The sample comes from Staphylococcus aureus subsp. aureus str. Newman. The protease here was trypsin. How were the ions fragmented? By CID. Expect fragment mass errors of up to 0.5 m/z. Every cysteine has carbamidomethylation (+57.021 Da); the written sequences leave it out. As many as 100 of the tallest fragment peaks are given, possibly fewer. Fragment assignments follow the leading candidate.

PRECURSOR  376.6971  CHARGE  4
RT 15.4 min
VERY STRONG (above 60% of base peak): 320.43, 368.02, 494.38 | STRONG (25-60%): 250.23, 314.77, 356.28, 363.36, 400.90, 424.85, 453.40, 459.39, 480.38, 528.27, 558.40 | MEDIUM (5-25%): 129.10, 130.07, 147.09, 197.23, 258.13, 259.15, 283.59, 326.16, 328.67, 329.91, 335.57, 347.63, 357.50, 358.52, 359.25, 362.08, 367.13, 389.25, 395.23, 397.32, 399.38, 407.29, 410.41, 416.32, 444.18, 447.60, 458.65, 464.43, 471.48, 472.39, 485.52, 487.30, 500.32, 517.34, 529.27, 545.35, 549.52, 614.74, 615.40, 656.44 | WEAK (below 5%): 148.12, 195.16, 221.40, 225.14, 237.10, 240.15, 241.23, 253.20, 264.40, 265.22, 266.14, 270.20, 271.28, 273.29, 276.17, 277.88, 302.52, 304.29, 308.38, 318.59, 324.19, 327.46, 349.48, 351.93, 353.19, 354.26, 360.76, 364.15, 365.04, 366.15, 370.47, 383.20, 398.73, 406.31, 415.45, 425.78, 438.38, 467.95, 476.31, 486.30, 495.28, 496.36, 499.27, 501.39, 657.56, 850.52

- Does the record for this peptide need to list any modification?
  No, nothing to report.

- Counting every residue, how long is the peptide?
  The peptide is 12 residues long.

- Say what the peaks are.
  y1 +K at 147.09; y2 +E at 276.17; y3 +I at 389.25; y4 +Q at 517.34; y6 2+ +GH at 356.28; y7 2+ +H at 424.85; b2 +LR at 270.20; b3 +E at 399.38; b4 +E at 528.27; b5 +Q at 656.44; b7 +HG at 850.52; b8 2+ +H at 494.38; b8 3+ at 329.91; b9 2+ +Q at 558.40; b10 2+ +I at 614.74; b11 3+ +E at 453.40; y2-H2O at 258.13; b8-H2O 2+ at 485.52; y2-NH3 or y4 2+ at 259.15; y4-NH3 or a4 at 500.32; b4 isotope at 529.27; b5 isotope at 657.56

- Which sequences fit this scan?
  LREEQHGHQIEK
Confidence in the match: confident